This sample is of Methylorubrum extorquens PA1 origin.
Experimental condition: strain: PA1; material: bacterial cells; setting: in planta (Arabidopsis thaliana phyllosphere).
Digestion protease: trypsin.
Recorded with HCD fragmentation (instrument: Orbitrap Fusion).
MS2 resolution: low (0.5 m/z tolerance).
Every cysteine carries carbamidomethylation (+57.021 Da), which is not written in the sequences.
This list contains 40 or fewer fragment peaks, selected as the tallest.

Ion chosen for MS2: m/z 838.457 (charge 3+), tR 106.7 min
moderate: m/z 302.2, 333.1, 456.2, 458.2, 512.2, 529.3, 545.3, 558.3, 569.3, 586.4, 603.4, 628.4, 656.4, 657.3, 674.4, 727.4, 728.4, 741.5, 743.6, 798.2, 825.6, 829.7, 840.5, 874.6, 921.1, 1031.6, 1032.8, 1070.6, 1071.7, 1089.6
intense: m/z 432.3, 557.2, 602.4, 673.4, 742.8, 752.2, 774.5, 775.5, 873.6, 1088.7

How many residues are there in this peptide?
26 amino acid residues.

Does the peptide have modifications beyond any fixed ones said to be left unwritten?
No, nothing to report.

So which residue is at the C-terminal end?
R, that is, arginine.

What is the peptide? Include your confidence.
VGDWVVAIGNPFGLGGTVTAGIVSAR (0.99)

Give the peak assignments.
y3 = 333.1 | y4 = 432.3 | b4 = 458.2 | a5 = 529.3 | y5 or y12^2 = 545.3 | b5 = 557.2 | b5+i = 558.3 | y6 = 602.4 | y6+i = 603.4 | a6 or b12^2 = 628.4 | b6 = 656.4 | y7 = 673.4 | y7+i = 674.4 | b7 = 727.4 | y16^2 = 752.2 | y8 = 774.5 | y8+i = 775.5 | b8 = 840.5 | y9 = 873.6 | y9+i = 874.6 | y11 = 1031.6 | y11+i = 1032.8 | y12-18 = 1070.6 | y12 = 1088.7 | y12+i = 1089.6

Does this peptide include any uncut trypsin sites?
None were missed.